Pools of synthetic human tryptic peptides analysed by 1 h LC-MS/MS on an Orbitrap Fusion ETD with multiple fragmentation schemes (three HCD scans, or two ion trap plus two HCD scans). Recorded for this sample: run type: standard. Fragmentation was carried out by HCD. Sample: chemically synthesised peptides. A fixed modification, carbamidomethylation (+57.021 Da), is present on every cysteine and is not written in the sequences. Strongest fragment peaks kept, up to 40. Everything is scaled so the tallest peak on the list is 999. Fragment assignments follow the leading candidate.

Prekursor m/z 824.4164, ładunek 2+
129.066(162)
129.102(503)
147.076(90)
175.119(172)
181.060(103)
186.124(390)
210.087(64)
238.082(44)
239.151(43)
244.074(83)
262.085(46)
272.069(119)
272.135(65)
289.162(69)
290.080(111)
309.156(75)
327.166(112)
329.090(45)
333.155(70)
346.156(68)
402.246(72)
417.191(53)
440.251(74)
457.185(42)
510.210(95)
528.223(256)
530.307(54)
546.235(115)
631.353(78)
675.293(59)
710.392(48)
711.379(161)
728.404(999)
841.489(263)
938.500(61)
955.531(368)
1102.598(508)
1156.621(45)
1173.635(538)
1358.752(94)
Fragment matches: 175.119 y(1); 289.162 y(2); 402.246 y(3); 530.307 y(4); 631.353 y(5); 728.404 y(6); 841.489 y(7); 955.531 y(8); 1102.598 y(9); 1173.635 y(10); 1358.752 y(12); 290.080 b(2); 546.235 b(5); 272.135 y(2)-NH3; 710.392 y(6)-H2O; 711.379 y(6)-NH3; 938.500 y(8)-NH3; 272.069 b(2)-H2O; 329.090 b(3)-H2O; 457.185 b(4)-H2O; 528.223 b(5)-H2O; 675.293 b(6)-H2O; 262.085 a(2); 186.124 internal GK; 309.156 internal PTQ-H2O; 327.166 internal PTQ; 333.155 internal AFN; 346.156 internal CGK; 417.191 internal CGKA; 440.251 internal LPTQ
Plausible peptides:
1) ECGKAFNLPTQLNR	0.99
Mods: only the fixed ones | Molecular formula: C70H114N22O22S | Residues whose order the peaks leave open: E1-C2, G3-K4